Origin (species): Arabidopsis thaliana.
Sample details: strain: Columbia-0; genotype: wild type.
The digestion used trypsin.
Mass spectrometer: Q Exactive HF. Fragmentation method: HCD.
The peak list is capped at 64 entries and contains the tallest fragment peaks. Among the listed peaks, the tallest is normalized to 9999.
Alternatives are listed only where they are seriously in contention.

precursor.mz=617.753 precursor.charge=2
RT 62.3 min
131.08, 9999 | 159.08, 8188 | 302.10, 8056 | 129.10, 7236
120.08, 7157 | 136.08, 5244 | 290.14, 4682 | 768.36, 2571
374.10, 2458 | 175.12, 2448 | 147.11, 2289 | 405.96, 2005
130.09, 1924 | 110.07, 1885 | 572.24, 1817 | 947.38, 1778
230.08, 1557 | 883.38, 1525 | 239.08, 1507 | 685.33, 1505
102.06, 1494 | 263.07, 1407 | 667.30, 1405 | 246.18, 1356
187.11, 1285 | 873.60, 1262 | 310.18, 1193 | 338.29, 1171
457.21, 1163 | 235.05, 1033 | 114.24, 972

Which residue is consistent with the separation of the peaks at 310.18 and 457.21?
Observed difference: 147.03. Matching residue: methionine (M) with oxidation. Residue mass: 147.04.

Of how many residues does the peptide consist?
Its length is 10 residues.

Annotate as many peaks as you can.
{"y1": 147.11, "y2": 310.18, "y3": 457.21, "y4": 572.24, "y5": 685.33, "y7": 947.38, "b2": 159.08, "y1-H2O": 129.10, "y1-NH3": 130.09, "y5-H2O": 667.30, "y6-CH4SO": 768.36, "y7-CH4SO": 883.38, "a2": 131.08, "DM[Oxidation] internal": 263.07, "Imm-E": 102.06, "Imm-Y": 136.08}

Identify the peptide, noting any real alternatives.
SAEDM[Oxidation]IDM[Oxidation]YK
P(correct): 99%

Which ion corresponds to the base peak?
The peak at m/z 131.08 is assigned to a2, which represents the first 2 residues (SA), charge 1+, minus CO.

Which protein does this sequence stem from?
Cytosolic enolase 3 (ENO3, Q9ZW34), residues 315 to 324 (shared; other genes: 2).

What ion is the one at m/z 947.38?
Ion y7 is the peak at m/z 947.38: the last 7 residues (DMIDMYK), charge 1+.

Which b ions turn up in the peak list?
b2.